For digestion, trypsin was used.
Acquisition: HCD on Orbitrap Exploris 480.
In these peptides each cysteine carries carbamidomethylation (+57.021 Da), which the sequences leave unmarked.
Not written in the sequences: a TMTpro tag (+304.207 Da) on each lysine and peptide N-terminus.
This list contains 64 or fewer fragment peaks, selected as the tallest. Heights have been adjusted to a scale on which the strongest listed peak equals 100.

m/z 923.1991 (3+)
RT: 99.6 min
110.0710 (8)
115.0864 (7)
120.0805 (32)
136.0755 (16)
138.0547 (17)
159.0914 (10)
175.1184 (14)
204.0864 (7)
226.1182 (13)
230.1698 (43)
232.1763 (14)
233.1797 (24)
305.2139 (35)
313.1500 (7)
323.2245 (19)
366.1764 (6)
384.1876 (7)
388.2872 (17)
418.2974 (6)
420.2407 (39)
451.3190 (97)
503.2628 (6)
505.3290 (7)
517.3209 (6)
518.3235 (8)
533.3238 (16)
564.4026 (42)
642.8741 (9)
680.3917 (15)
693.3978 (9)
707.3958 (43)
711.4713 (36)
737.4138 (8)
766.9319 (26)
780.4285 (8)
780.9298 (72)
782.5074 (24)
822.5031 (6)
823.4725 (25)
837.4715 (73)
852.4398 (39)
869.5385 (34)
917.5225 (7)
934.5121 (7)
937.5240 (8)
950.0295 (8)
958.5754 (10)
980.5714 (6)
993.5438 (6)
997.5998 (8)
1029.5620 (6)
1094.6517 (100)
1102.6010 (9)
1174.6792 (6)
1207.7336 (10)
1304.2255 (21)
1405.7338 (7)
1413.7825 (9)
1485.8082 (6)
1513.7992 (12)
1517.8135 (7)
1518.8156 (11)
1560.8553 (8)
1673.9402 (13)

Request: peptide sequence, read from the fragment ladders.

The uncharged mass of the precursor at m/z 923.1991 (3+) is 2766.575 Da.

The y series goes from the C-terminus, and its starting value is water plus a proton (19.018):
y1 451.3190: +432.3012 = K(+304.21)
y2 564.4026: +113.0836 = L/I
y3 711.4713: +147.0687 = F
y4 782.5074: +71.0361 = A
y5 869.5385: +87.0311 = S
y6 997.5998: +128.0613 = Q
y7 1094.6517: +97.0519 = P
y8 1207.7336: +113.0819 = L/I
Going from the last y ion to the whole peptide (MH+): 1559.85 = a stretch that the mass alone does not identify

We read the b series from the N-terminus, starting from a proton (1.007):
b1 420.2407: +419.2334 = D with the terminal +304.21
b2 533.3238: +113.0831 = L/I
b3 680.3917: +147.0679 = F
b4 737.4138: +57.0221 = G
b5 852.4398: +115.0260 = D
b7 1413.7825: +561.3427 = a mass that would fit E + K(+304.21)
b8 1560.8553: +147.0728 = F
b9 1673.9402: +113.0849 = L/I

These singly charged ions give only part of the sequence: DLFGD<gap 561.3427>FLPQSAFLK. Mass does not tell L from I, so L stands for either.

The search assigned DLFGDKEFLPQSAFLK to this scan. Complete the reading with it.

561.3427: K[TMTpro]E, 561.345 by calculation
Whole peptide: calculated 2766.578 Da, measured 2766.575.

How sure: confident, 99%
Peak labels: 120.0805 Imm-F, 226.1182 PQ internal, 305.2139 tag ion, 313.1500 PQS internal, 384.1876 PQSA internal, 420.2407 b1, 451.3190 y1, 505.3290 a2, 533.3238 b2, 564.4026 y2, 642.8741 b6^2, 680.3917 b3, 707.3958 b7^2, 711.4713 y3, 737.4138 b4, 780.9298 b8^2, 782.5074 y4, 822.5031 KEFL internal, 837.4715 b9^2, 852.4398 b5, 869.5385 y5, 917.5225 parent-NH3^3, 950.0295 b11^2, 958.5754 y11^2, 980.5714 y6-NH3, 993.5438 b12^2, 997.5998 y6, 1094.6517 y7, 1102.6010 b14^2, 1174.6792 y15^2, 1207.7336 y8, 1413.7825 b7, 1560.8553 b8, 1673.9402 b9